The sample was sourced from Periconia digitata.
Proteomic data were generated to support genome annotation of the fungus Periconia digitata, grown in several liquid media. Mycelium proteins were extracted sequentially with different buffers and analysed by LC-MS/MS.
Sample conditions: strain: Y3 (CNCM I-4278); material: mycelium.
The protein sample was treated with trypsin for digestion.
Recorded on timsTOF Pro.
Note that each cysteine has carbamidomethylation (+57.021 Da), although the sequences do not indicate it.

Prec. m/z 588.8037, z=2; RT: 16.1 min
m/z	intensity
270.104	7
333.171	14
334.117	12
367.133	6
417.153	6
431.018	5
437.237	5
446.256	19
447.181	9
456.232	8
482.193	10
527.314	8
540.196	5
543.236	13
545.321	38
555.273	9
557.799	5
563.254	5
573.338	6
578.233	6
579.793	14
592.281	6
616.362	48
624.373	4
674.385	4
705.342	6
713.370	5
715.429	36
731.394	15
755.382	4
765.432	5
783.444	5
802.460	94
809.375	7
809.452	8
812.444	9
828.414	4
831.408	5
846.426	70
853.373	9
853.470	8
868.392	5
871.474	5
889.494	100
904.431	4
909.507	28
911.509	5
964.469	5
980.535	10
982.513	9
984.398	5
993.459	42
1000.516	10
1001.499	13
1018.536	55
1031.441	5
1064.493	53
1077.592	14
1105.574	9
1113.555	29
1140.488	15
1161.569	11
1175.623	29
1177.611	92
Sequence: ASESSVAVLGEK, very high
Mods: none
Elemental formula: C49H85N13O20
Calculated monoisotopic mass: 1175.6034 Da
Matched intensity: 43%
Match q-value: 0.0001
Protein: Presequence protease, mitochondrial (PDIGIT_LOCUS15026, A0A9W4XX29)
Organism: Periconia digitata
Peak identities:
- y3, 333.171
- y4, 446.256
- y5, 545.321
- y6, 616.362
- y7, 715.429
- y8, 802.460
- y9, 889.494
- y10, 1018.536
- y11, 1105.574
- y5-H2O, 527.314
- y9-H2O, 871.474
- y10-H2O, 1000.516
- y10-NH3, 1001.499
- b3-H2O, 270.104
- b6-H2O, 543.236
- prec-H2O(2+), 579.793